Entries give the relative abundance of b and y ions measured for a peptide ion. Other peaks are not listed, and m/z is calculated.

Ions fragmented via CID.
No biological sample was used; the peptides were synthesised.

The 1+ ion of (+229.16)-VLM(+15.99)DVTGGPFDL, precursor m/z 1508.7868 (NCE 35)
442.323(3.0) = b2
589.358(3.0) = b3
605.293(1.0) = y6
704.385(24.0) = b4
706.341(3.0) = y7
803.453(19.0) = b5
904.501(20.0) = b6
961.523(15.0) = b7
1018.544(28.0) = b8
1067.471(1.0) = y10
1115.597(2.0) = b9
1180.555(5.0) = y11
1262.665(16.0) = b10
1377.692(100.0) = b11

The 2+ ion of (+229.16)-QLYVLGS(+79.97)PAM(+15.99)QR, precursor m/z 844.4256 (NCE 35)
303.178(4.0) = y2
358.229(12.0) = b1
393.154(1.0) = y6 2+
450.213(7.0) = y3
471.313(16.0) = b2
521.250(1.0) = y4
527.741(3.0) = y9 2+
609.273(1.0) = y10 2+
618.303(100.0) = y5
634.376(31.0) = b3
665.815(5.0) = y11 2+
733.445(39.0) = b4
785.301(13.0) = y6
846.529(8.0) = b5
903.550(8.0) = b6
955.407(9.0) = y8
1054.475(7.0) = y9
1070.548(2.0) = b7
1217.538(7.0) = y10
1238.638(5.0) = b9
1330.623(10.0) = y11
1385.674(5.0) = b10
1513.732(9.0) = b11

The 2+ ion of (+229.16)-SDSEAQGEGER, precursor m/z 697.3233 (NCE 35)
304.162(1.0) = y2
317.202(10.0) = b1
338.156(3.0) = y6 2+
361.183(27.0) = y3
373.675(3.0) = y7 2+
432.229(88.0) = b2
438.196(3.0) = y8 2+
481.712(2.0) = y9 2+
490.226(4.0) = y4
519.261(8.0) = b3
539.226(5.0) = y10 2+
547.247(13.0) = y5
648.304(78.0) = b4
675.306(43.0) = y6
719.341(21.0) = b5
746.343(55.0) = y7
847.399(44.0) = b6
875.385(5.0) = y8
904.421(9.0) = b7
962.417(100.0) = y9
1033.464(52.0) = b8
1077.444(11.0) = y10
1090.485(11.0) = b9
1219.528(31.0) = b10